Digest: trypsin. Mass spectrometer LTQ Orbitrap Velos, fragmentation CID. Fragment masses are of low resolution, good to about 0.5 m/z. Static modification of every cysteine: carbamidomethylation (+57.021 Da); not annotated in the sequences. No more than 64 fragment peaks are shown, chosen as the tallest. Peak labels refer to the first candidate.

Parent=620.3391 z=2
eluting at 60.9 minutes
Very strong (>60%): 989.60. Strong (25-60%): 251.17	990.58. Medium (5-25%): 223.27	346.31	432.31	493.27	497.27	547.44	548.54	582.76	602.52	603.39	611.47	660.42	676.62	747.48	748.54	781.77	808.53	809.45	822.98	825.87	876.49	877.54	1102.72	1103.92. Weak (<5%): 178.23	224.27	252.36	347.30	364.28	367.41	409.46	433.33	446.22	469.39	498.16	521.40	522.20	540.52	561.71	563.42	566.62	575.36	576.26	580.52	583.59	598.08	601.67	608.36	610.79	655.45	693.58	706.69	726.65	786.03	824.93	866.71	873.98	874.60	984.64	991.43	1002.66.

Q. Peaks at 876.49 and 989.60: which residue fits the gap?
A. Gap: 113.11 | Match: leucine or isoleucine (L/I) | Residue mass: 113.08

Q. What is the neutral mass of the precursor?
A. 1238.664 Da, from (m/z − 1.00728) × 2.

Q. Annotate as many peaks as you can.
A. y4+ at 432.31, y5+ +D at 547.44, y6+ +I at 660.42, y7+ +S at 747.48, y8+ +E at 876.49, y9+ +L at 989.60, y10+ +I at 1102.72, b2+ +HI at 251.17, b3+ +L at 364.28, b4+ +E at 493.27, b5+ +S at 580.52, b6+ +I at 693.58, b7+ +D at 808.53, b3-H2O+ at 346.31, a2+ at 223.27, p-H2O++ at 611.47, y4+ isotope at 433.33, b7+ isotope at 809.45, y8+ isotope at 877.54, y9+ isotope at 990.58, y10+ isotope at 1103.92

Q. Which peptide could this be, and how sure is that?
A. HILESIDGSLR [confident, 99%]